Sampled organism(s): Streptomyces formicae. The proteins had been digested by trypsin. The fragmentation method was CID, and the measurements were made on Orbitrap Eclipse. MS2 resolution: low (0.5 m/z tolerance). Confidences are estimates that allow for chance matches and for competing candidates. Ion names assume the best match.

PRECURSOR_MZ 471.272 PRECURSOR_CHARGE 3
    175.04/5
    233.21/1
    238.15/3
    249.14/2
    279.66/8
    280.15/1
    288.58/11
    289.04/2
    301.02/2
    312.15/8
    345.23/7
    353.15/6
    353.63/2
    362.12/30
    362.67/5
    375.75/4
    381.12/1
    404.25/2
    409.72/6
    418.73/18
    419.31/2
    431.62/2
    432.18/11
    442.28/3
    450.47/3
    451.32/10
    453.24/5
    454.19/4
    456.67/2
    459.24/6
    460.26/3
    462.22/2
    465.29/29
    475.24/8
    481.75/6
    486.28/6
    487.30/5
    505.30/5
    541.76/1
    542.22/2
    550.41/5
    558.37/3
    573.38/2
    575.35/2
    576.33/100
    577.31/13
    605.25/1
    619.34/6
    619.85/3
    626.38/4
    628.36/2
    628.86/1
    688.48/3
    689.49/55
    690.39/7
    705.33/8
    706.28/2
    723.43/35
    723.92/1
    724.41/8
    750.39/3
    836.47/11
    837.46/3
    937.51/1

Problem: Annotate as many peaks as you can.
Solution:
175.04: y1 +R
312.15: y2 +H
475.24: y3 +Y
238.15: y3²⁺
288.58: y4²⁺ +T
723.43: y5 +F
362.12: y5²⁺
404.25: b1 +(tmtpro)-V
505.30: b2 +T
689.49: b4 +AL
345.23: b4²⁺
619.34: b8²⁺
705.33: y5-H2O
279.66: y4-H2O²⁺ or y6³⁺
418.73: y6²⁺ or b5²⁺
576.33: y4 or b3
836.47: y6 or b5
465.29: prec-H2O³⁺
690.39: b4 13C

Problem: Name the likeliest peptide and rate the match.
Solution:
- (tmtpro)-VTALFTYHR, secure, 99%

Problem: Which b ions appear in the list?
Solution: b1, b2, b4 and b8.

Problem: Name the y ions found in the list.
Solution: y1, y2, y3, y4 and y5.

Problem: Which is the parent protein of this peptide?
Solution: Putative ABC transporter integral membrane protein (KY5_0645, A0A291Q2B4), residues 166 to 174.